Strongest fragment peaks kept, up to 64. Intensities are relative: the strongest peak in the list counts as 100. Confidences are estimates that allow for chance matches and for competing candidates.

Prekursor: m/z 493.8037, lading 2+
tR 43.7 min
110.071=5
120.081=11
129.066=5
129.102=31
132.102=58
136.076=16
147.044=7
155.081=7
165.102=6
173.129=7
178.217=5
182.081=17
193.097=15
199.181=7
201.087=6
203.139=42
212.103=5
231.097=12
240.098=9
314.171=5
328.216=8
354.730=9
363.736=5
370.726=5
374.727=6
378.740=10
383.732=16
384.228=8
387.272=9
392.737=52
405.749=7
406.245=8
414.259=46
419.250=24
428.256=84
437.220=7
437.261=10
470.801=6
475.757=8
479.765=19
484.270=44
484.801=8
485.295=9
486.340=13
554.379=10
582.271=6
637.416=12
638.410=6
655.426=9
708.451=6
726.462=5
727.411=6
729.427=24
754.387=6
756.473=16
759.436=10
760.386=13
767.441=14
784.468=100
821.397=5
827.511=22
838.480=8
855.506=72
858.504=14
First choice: KVRGLTEAL, 98%
Mods: none
Molecular formula: C43H79N13O13
Monoisotopic mass: 985.5920 Da
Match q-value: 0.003
What each peak is: 132.10 y1 | 203.14 y2 | 759.44 y7 | 858.50 y8 | 554.38 b5 | 655.43 b6 | 328.22 b6++ | 784.47 b7 | 392.74 b7++ | 855.51 b8 | 428.26 b8++ | 314.17 y3-H2O | 637.42 b6-H2O | 767.44 b7-NH3 | 383.73 b7-H2O++ | 384.23 b7-NH3++ | 838.48 b8-NH3 | 419.25 b8-H2O++ | 756.47 a7 | 827.51 a8 | 484.80 precursor-H2O++ | 485.30 precursor-NH3++ | 201.09 int(EA) | 231.10 int(TE)

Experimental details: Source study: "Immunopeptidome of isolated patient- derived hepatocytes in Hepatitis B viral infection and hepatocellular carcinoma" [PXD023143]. In terms of species, the sample is from Homo sapiens. Was there a digestion step? No, the peptides were measured without protease treatment. The spectra come from Orbitrap Fusion Lumos, and fragmentation was by HCD.